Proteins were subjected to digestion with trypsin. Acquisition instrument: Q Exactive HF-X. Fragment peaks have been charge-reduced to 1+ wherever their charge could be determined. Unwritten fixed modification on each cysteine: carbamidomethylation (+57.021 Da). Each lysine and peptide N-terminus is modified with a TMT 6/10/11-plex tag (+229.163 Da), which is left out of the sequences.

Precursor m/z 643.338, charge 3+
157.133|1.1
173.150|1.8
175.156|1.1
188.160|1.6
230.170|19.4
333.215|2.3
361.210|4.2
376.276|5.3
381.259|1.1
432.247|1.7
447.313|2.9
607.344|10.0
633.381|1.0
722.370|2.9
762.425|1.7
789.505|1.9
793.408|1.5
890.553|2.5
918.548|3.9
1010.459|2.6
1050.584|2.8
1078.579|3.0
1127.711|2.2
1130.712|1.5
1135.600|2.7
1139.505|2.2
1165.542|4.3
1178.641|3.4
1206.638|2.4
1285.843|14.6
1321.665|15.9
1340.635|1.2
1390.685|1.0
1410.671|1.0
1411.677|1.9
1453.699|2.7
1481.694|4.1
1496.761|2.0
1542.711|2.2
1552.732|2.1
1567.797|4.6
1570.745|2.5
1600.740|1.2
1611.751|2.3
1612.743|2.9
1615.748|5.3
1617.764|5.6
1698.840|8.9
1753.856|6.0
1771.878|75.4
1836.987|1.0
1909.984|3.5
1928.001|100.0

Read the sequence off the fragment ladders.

With a charge of 3+, the precursor at m/z 643.338 amounts to 1926.992 Da as a neutral molecule.

y ions in order from the C-terminus, measured from water plus a proton (19.018):
y1 376.276: +357.258 = K(+229.16)
y2 447.313: +71.037 = A
y3 607.344: +160.031 = C(+57.02)
y4 722.370: +115.026 = D
y5 793.408: +71.038 = A
y7 1010.459: +217.051 = a gap consistent with C(+57.02) + G
y8 1139.505: +129.046 = E
y9 1496.761: +357.256 = K(+229.16)
y10 1567.797: +71.036 = A
Difference between MH+ and the last y ion: 360.20 = M with the terminal +229.16

In the b series, reading runs from the N-terminus and begins at a proton (1.007):
b1 361.210: +360.203 = M with the terminal +229.16
b2 432.247: +71.037 = A
b3 789.505: +357.258 = K(+229.16)
b4 918.548: +129.043 = E
b5 1078.579: +160.031 = C(+57.02)
b6 1135.600: +57.021 = G
b7 1206.638: +71.038 = A
b8 1321.665: +115.027 = D
b9 1481.694: +160.029 = C(+57.02)
b10 1552.732: +71.038 = A
Remainder from the last b ion to MH+ minus water: 357.26 = K(+229.16)

Peptide matched to the spectrum: MAKECGADCAK, computed mass 1926.993 Da.

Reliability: high, 99%
Peak assignments: 230.17: intact tag, 333.22: a1, 361.21: b1, 376.28: y1, 432.25: b2, 447.31: y2, 607.34: y3, 722.37: y4, 789.51: b3, 793.41: y5, 890.55: a4, 918.55: b4, 1010.46: y7, 1050.58: a5, 1078.58: b5, 1135.60: b6, 1139.51: y8, 1178.64: a7, 1206.64: b7, 1321.67: b8, 1453.70: a9, 1481.69: b9, 1496.76: y9, 1552.73: b10, 1567.80: y10, 1928.00: prec